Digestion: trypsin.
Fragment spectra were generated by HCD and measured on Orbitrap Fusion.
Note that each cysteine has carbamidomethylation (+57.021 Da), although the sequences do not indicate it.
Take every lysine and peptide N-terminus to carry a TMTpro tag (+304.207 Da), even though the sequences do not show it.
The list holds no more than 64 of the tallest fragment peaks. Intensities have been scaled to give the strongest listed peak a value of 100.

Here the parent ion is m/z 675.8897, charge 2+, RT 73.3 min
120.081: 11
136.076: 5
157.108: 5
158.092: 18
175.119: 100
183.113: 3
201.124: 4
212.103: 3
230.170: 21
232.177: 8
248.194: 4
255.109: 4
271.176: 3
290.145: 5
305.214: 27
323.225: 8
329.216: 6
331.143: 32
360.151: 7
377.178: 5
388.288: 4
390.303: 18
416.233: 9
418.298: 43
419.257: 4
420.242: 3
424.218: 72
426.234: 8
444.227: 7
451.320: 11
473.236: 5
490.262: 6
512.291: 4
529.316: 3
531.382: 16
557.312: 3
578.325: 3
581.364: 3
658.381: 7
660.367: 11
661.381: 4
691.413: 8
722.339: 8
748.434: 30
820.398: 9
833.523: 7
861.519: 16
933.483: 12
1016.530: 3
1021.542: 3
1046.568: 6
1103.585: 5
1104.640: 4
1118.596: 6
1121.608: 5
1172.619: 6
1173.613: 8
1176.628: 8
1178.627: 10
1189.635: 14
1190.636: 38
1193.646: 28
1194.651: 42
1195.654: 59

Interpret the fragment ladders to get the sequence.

Given a precursor m/z of 675.8897 and a charge of 2+, the neutral mass equals 1349.765 Da.

In the y series, reading runs from the C-terminus and begins at water plus a proton (19.018):
y1 175.119: +156.101 = R
y2 290.145: +115.026 = D
y3 377.178: +87.033 = S
y4 490.262: +113.084 = L/I
y6 660.367: +170.105 = a mass that would fit A + V, or G + L/I
y7 820.398: +160.031 = C(+57.02)
y8 933.483: +113.085 = L/I
Last y ion to whole peptide (MH+): 417.29 = L/I with the terminal +304.21

b ladder, read from the N-terminal end, beginning with a proton (1.007):
b1 418.298: +417.291 = L/I with the terminal +304.21
b2 531.382: +113.084 = L/I
b3 691.413: +160.031 = C(+57.02)
b4 748.434: +57.021 = G
b5 861.519: +113.085 = L/I

The matching sequence is LLCGLLSDR, which has a calculated mass of 1349.766 Da. These steps cannot tell L from I.

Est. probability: 99%
Ion assignments: 157.11 = y(1)-H2O | 158.09 = y(1)-NH3 | 175.12 = y(1) | 290.15 = y(2) | 305.21 = intact tag | 331.14 = int. LCG | 360.15 = y(3)-NH3 | 377.18 = y(3) | 390.30 = a(1) | 418.30 = b(1) | 444.23 = int. LCGL | 473.24 = y(4)-NH3 | 490.26 = y(4) | 531.38 = b(2) | 660.37 = y(6) | 691.41 = b(3) | 748.43 = b(4) | 820.40 = y(7) | 833.52 = a(5) | 861.52 = b(5) | 933.48 = y(8)